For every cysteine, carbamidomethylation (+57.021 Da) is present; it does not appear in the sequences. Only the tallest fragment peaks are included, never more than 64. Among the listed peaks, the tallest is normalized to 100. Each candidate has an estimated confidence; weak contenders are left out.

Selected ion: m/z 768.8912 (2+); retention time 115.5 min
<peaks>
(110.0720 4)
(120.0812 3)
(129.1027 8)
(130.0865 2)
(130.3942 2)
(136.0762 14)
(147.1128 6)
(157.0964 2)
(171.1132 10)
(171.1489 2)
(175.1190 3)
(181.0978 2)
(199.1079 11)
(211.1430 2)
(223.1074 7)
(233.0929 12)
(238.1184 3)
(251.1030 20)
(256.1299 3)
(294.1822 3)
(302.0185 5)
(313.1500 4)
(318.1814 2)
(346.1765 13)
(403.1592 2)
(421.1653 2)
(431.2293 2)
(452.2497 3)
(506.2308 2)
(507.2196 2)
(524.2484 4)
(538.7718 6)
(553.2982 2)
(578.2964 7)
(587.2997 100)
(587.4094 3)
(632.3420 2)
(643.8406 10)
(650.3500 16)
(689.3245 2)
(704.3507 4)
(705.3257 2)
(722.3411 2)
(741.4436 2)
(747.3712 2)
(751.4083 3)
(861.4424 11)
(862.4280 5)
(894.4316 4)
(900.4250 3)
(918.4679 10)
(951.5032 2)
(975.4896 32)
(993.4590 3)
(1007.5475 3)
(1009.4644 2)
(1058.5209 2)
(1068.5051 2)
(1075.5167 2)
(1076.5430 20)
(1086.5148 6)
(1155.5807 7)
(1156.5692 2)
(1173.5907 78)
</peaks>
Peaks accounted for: [(147.1128, "y1"), (294.1822, "y2"), (452.2497, "y4"), (553.2982, "y5"), (650.3500, "y6"), (861.4424, "y8"), (431.2293, "y8++"), (918.4679, "y9"), (975.4896, "y10"), (1076.5430, "y11"), (538.7718, "y11++"), (1173.5907, "y12"), (587.2997, "y12++"), (643.8406, "y13++"), (251.1030, "b2"), (129.1027, "y1-H2O"), (130.0865, "y1-NH3"), (632.3420, "y6-H2O"), (747.3712, "y7-NH3"), (1058.5209, "y11-H2O"), (1155.5807, "y12-H2O"), (1156.5692, "y12-NH3"), (578.2964, "y12-H2O++"), (233.0929, "b2-H2O"), (346.1765, "b3-H2O"), (1068.5051, "b11-NH3"), (223.1074, "a2"), (171.1132, "PT-CO internal"), (181.0978, "PT-H2O internal"), (199.1079, "PT internal"), (211.1430, "IP internal"), (238.1184, "PTG-H2O internal"), (256.1299, "PTG internal"), (313.1500, "NPT internal"), (524.2484, "PTGGPN internal"), (120.0812, "imm(F)"), (136.0762, "imm(Y)")]
Sequence: YSIPTGGPNPTGTFK - 99%
Formula: C70H105N17O22
Matched intensity: 86%
Backbone bonds with an ion: 11 of 14
Order taken from the database: Y1-S2, P8-N9, G12-T13

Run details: The sample under study is from Homo sapiens. Recorded for this sample: run type: pooled QC; method: Q Exactive HF-X, label-free data-dependent acquisition, unfractionated. The peptides result from digestion with trypsin. Fragmented by HCD.